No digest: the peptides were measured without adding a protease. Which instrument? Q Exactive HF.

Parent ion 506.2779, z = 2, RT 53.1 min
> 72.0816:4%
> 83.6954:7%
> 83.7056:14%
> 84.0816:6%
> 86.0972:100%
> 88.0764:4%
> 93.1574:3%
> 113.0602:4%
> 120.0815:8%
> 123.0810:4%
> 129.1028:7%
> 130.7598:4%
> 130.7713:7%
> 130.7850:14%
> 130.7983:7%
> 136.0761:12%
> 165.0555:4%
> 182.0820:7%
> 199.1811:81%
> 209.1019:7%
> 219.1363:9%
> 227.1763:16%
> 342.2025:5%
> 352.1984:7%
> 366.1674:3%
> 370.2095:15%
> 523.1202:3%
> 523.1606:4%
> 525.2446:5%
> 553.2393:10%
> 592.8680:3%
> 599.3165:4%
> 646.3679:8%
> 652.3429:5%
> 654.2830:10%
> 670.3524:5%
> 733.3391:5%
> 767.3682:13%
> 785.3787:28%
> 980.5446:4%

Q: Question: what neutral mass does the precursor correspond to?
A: 1010.541 Da; that is (m/z − 1.00728) times 2.

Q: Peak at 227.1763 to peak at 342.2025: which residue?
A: Subtraction gives 115.0262, which matches the residue mass of aspartate (D) (115.0269).

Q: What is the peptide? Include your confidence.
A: {"LLDATQHTL": 0.99}

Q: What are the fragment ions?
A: imm L/I (86.0972) | a(2) (199.1811) | b(2) (227.1763) | b(3) (342.2025) | y(3)-H2O (352.1984) | y(3) (370.2095) | y(5) (599.3165) | y(6)-H2O (652.3429) | y(6) (670.3524) | y(7)-H2O (767.3682) | y(7) (785.3787)

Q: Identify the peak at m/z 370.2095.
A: Peak m/z 370.2095 -> y(3): the last 3 residues (HTL), charge 1+.

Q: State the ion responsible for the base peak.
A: Peak at m/z 86.0972, assigned imm L/I: the immonium ion of leucine or isoleucine.

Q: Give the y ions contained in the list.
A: y3, y5, y6 and y7.

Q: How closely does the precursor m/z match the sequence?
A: Calc. m/z 506.2771, error +1.6 ppm.